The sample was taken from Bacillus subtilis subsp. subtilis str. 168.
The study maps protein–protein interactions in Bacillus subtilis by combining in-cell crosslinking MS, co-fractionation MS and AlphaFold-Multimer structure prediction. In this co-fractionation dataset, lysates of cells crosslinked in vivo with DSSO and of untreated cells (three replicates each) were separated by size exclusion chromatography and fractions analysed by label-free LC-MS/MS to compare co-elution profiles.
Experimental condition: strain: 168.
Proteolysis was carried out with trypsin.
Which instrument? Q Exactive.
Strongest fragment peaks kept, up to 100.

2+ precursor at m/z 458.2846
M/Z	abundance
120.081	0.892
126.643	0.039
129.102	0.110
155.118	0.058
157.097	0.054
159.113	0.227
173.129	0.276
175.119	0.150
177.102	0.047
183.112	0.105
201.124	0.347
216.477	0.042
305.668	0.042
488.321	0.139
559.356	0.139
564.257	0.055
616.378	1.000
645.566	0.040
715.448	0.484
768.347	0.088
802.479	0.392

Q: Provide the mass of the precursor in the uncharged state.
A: The value is 914.555 Da, the product of (m/z − 1.00728) and 2.

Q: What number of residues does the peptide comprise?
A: It contains 9 residues.

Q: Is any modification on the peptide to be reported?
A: No, there is none to report.

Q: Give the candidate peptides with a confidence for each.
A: LSVGATIVR (99%)

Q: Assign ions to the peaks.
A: 175.119: y1, 488.321: y4, 559.356: y5, 616.378: y6, 715.448: y7, 802.479: y8, 201.124: b2, 183.112: b2-H2O, 173.129: a2, 129.102: int. VG-CO, 157.097: int. VG

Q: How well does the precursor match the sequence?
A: Calculated m/z: 458.2847; error: -0.3 ppm.